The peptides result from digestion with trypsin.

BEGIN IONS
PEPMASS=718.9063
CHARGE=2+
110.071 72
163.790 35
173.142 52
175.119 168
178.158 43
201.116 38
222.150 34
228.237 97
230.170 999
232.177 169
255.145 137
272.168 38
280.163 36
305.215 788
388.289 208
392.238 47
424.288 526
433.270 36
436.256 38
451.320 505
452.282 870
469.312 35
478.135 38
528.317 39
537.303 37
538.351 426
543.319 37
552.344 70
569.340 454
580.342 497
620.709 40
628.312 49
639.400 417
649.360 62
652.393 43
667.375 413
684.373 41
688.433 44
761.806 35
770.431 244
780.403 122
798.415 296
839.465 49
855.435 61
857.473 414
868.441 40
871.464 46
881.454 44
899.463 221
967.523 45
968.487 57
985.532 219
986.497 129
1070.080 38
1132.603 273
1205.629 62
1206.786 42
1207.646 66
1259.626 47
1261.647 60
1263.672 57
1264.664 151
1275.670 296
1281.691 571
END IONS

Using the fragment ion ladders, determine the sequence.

At charge 2+, a precursor m/z of 718.9063 gives a neutral mass of 1435.798 Da.

y series (read from the C-terminus; start 19.018, water plus a proton):
y1 451.320: +432.302 = K(+304.21)
y2 538.351: +87.031 = S
y3 639.400: +101.049 = T
y5 857.473: +218.073 = a gap that could be A + M(+15.99), or M + S
y6 985.532: +128.059 = Q
How far from the last y ion to MH+? 451.27 = F with the terminal +304.21

b ladder from the N-terminus, baseline proton = 1.007:
b1 452.282: +451.275 = F with the terminal +304.21
b2 580.342: +128.060 = Q
b3 667.375: +87.033 = S
b4 798.415: +131.040 = M
b5 899.463: +101.048 = T
b6 986.497: +87.034 = S
End of the b ladder to MH+ - H2O: 432.30 = K(+304.21)

The peptide assignment is (tmtpro)-FQSMTSK(tmtpro), for which the calculated mass is 1435.799 Da.

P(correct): 99%
Assignments:
| m/z | ion |
|---|---|
| 305.215 | cleaved tag |
| 424.288 | a1 |
| 451.320 | y1 |
| 452.282 | b1 |
| 538.351 | y2 |
| 552.344 | a2 |
| 580.342 | b2 |
| 639.400 | y3 |
| 649.360 | b3-H2O |
| 667.375 | b3 |
| 780.403 | b4-H2O |
| 798.415 | b4 |
| 839.465 | y5-H2O |
| 857.473 | y5 |
| 871.464 | a5 |
| 881.454 | b5-H2O |
| 899.463 | b5 |
| 967.523 | y6-H2O |
| 968.487 | b6-H2O |
| 985.532 | y6 |
| 986.497 | b6 |